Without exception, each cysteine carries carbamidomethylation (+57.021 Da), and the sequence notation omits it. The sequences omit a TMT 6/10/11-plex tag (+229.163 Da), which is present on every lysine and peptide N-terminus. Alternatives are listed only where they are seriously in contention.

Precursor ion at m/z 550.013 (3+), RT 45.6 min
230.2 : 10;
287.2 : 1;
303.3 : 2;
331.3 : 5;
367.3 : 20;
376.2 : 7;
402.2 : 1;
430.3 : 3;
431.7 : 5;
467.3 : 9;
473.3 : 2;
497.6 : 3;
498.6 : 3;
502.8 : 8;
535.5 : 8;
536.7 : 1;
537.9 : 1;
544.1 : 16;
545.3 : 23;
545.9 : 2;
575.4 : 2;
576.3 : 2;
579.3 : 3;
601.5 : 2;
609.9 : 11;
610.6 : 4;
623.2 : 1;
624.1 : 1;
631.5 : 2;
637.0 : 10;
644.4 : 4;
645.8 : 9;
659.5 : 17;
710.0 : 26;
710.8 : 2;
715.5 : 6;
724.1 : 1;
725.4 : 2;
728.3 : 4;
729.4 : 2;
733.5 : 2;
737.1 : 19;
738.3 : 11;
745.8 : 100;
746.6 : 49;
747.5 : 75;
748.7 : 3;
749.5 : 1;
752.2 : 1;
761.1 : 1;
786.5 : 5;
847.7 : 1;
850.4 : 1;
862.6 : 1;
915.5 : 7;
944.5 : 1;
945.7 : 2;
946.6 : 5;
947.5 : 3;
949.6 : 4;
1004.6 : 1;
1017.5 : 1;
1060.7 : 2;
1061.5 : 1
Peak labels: 376.2 (y1 +K), 733.5 (y2 +K), 367.3 (y2++), 467.3 (y4++ +AE), 502.8 (y5++ +A), 609.9 (y7++ +DV), 659.5 (y8++ +V), 331.3 (b1 +T), 430.3 (b2 +V), 545.3 (b3 +D), 644.4 (b4 +V), 715.5 (b5 +A), 786.5 (b6 +A), 915.5 (b7 +E), 637.0 (b8++ +K)
First choice: TVDVAAEKK
Chance of being right: 99%
Competing matches: none
Modifications: only the fixed ones; Theoretical neutral mass: 1647.0176 Da; Share of listed intensity explained: 25%; Bonds covered: 8 of 8; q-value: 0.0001; From protein: SAP domain-containing ribonucleoprotein (SARNP, P82979); Species: Homo sapiens

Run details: The sample is from Homo sapiens. Sample details: fraction: 5. Proteins were digested with trypsin. Instrument: Orbitrap Fusion Lumos; fragmentation: CID. Fragment tolerance: 0.5 m/z.